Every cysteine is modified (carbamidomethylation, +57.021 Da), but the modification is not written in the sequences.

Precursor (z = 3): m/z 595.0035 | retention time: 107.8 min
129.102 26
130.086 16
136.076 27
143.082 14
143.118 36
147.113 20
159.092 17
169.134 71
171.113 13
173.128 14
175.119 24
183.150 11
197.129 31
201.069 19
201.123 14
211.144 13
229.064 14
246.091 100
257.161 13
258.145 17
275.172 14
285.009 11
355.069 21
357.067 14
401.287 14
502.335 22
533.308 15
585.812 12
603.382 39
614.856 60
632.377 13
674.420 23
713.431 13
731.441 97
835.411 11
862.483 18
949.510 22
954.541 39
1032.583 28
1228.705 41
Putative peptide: MNLPVPVYLRPLDQK
Estimated confidence: 0.90
Modified residues: none
Molecular formula: C82H135N21O21S
Mass error: +1.4 ppm
Explained intensity: 36%
Bonds covered: 5 of 14
Measured neutral mass: 1781.989 Da
Marked peaks: y1-H2O (129.102) | y1-NH3 (130.086) | immonium Y (136.076) | y1 (147.113) | b2-NH3 (229.064) | b2 (246.091) | y2-H2O (257.161) | y2-NH3 (258.145) | y2 (275.172) | y10^2 (614.856) | y8 (1032.583) | y10 (1228.705)

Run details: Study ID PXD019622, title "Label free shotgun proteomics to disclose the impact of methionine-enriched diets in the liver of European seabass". Sample species: Dicentrarchus labrax. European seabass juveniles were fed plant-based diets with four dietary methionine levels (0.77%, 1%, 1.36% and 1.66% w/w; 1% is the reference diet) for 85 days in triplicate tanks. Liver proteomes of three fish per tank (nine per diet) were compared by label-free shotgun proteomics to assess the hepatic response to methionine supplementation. Conditions of this sample: material: liver; time: 85 days of feeding. Digestion: trypsin. Run on Q Exactive.